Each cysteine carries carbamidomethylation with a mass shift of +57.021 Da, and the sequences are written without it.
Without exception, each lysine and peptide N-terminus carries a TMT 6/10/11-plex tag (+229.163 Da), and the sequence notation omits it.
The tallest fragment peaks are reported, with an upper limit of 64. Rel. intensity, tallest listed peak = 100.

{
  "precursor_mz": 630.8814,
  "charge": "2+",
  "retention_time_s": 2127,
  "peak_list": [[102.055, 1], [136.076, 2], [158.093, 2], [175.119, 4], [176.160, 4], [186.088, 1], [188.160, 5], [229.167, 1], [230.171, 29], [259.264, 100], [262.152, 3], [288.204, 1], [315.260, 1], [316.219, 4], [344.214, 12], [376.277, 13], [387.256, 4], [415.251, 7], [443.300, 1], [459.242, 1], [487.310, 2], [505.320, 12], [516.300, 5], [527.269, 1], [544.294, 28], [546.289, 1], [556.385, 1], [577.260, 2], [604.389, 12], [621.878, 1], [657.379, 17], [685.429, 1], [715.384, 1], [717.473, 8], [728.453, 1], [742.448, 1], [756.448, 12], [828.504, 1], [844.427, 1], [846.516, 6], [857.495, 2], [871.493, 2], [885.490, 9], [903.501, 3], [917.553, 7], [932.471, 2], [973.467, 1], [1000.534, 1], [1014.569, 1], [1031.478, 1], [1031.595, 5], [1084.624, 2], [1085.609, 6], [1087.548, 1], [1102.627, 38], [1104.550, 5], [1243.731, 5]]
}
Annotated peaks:
| m/z | ion |
|---|---|
| 102.055 | E immonium |
| 230.171 | cleaved tag |
| 316.219 | a1 |
| 344.214 | b1 |
| 376.277 | y1 |
| 387.256 | a2 |
| 415.251 | b2 |
| 487.310 | y2-H2O |
| 505.320 | y2 |
| 516.300 | a3 |
| 527.269 | b3-NH3 |
| 544.294 | b3 |
| 604.389 | y3 |
| 621.878 | p-H2O(2+) |
| 657.379 | b4 |
| 717.473 | y4 |
| 728.453 | a5 |
| 756.448 | b5 |
| 828.504 | y5-H2O |
| 846.516 | y5 |
| 857.495 | a6 |
| 885.490 | b6 |
| 917.553 | y6 |
Match: NAEIVEK
Conf.: 0.99
Modifications: only the fixed ones
Molecular formula: C50[13C]8H99N11[15N]2O17
Monoisotopic mass: 1259.7491 Da
Backbone bonds with an ion: 6 of 6
Protein's organism: Bacillus subtilis
Neutral mass: 1259.748 Da
Order not fixed by the main ion series: none

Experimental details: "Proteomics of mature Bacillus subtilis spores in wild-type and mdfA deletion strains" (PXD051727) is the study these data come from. The sample was taken from Bacillus subtilis PY79. Recorded for this sample: strain: PY79; material: mature spores; extract: high pH reversed-phase peptide fraction; fraction: 1. Proteins were proteolysed with trypsin. Recorded on Orbitrap Fusion.